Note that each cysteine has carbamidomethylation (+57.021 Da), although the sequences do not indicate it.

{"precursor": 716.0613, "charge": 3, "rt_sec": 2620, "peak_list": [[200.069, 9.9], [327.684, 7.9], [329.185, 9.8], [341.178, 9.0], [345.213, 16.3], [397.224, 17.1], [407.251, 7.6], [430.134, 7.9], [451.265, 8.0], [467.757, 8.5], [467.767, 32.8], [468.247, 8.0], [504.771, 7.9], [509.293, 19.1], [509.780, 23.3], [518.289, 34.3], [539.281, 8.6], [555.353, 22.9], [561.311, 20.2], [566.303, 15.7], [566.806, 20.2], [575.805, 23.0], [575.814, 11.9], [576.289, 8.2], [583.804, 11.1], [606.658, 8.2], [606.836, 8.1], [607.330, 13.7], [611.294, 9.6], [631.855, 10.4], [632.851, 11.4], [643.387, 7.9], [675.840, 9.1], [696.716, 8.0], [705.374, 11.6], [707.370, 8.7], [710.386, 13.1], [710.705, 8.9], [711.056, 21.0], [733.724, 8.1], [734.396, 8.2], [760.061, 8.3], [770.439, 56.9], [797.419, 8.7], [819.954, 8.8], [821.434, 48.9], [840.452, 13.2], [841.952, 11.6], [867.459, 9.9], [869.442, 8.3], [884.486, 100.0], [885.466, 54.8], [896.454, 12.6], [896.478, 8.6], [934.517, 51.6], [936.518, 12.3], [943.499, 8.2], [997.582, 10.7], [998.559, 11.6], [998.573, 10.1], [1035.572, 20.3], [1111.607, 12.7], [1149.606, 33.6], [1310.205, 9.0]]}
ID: VLTHCPIITNINGASPITPK (confident)
Molecular formula: C95H160N26O28S
Theoretical neutral mass: 2145.1616 Da
Error: +0.2 ppm
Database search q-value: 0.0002
Protein match: OsmC family peroxiredoxin (NEF87_001101, A0ABY6HMS8)
Neutral mass: 2145.162 Da
Residues whose order the peaks leave open: V1-H4, P6-I7, G13-S15, P16-I17, T18-K20
Interpreted peaks:
884.486	y9
770.439	y8
934.517	b8
821.434	b7
518.289	b9^2
1149.606	b10
467.767	b8^2
555.353	y5
1035.572	b9
566.806	b10-18^2+i
345.213	y3
566.303	b10-18^2
710.386	prec-17^3
1111.607	y11
997.582	y10
631.855	b11^2
867.459	y9-17
329.185	int. ITN
611.294	b5
943.499	b18-17^2
606.836	y12^2
451.265	b4

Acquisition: In terms of species, the sample is from Candidatus Lokiarchaeum ossiferum. Experimental condition: material: formaldehyde-crosslinked cell lysate; treatment: anti-Lokiactin antibody pull-down; extract: immunoprecipitation, on-bead digest. The protease here was trypsin. MS used: timsTOF HT.